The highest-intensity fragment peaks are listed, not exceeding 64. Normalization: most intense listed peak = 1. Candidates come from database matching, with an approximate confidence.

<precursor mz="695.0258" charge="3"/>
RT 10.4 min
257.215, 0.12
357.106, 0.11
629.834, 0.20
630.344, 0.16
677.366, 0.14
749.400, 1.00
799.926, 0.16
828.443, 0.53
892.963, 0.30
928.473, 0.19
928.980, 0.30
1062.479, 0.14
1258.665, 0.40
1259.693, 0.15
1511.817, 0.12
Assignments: 1258.665 -> y12+; 629.834 -> y12++; 749.400 -> y15++ +PAA; 799.926 -> y16++ +T; 828.443 -> y17++ +G; 892.963 -> y18++ +E; 928.473 -> y19++ +A; 928.980 -> y19++ isotope
ID: GAVAEGTPAAPATAAGEKKEEK (90%)
Precursor mass error: -1.8 ppm | Explained intensity: 77% | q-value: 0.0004 | Taxon: Myxococcus xanthus | Measured neutral mass: 2082.056 Da

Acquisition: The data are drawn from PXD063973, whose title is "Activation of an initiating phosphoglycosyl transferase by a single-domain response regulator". The sample material stems from Myxococcus xanthus DK 1622. Recorded for this sample: strain: DK1622 background; material: cells. Protein cleavage by trypsin. These are HCD spectra acquired on Orbitrap Exploris 480.